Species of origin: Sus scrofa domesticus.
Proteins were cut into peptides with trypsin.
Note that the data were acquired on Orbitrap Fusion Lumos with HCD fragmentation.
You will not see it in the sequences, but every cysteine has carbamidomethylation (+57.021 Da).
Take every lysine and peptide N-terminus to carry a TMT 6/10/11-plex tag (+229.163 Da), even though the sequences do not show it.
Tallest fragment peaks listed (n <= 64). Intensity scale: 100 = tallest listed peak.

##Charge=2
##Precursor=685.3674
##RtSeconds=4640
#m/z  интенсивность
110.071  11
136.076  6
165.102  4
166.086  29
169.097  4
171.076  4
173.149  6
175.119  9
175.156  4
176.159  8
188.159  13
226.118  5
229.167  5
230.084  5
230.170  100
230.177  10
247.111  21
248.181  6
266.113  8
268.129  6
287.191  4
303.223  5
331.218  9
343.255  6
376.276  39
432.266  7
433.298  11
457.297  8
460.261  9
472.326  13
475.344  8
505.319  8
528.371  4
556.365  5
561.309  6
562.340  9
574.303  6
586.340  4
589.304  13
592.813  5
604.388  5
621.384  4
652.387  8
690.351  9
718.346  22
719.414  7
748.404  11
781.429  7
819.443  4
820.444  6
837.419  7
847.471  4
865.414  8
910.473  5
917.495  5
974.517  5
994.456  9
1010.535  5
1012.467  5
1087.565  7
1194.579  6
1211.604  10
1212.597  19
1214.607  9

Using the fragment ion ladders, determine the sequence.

The precursor m/z of 685.3674 at charge 2+ translates to a neutral mass of 1368.720 Da.

The y-ion series, read from the C-terminus, with a start of 19.018 (water plus a proton):
y1 376.276: +357.258 = K(+229.16)
y2 505.319: +129.043 = E
y3 652.387: +147.068 = F
y4 781.429: +129.042 = E
y5 910.473: +129.044 = E
MH+ - last y ion: 459.25 = maybe E + T, or M + V, after taking off the terminal +229.16; order not shown

The b series is read from the N-terminus and starts from a proton (1.007):
b1 331.218: +330.211 = T with the terminal +229.16
b2 460.261: +129.043 = E
b3 589.304: +129.043 = E
b4 718.346: +129.042 = E
b5 865.414: +147.068 = F
b6 994.456: +129.042 = E
Difference between MH+ less water and the last b ion: 357.26 = K(+229.16)

Record: peptide TEEEFEK, matched; mass 1368.718 Da, calculated.

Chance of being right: 0.99
Ions assigned: 376.28 = y(1), 505.32 = y(2), 652.39 = y(3), 781.43 = y(4), 910.47 = y(5), 331.22 = b(1), 460.26 = b(2), 589.30 = b(3), 718.35 = b(4), 865.41 = b(5), 994.46 = b(6), 303.22 = a(1), 432.27 = a(2), 561.31 = a(3), 690.35 = a(4), 837.42 = a(5), 230.17 = cleaved tag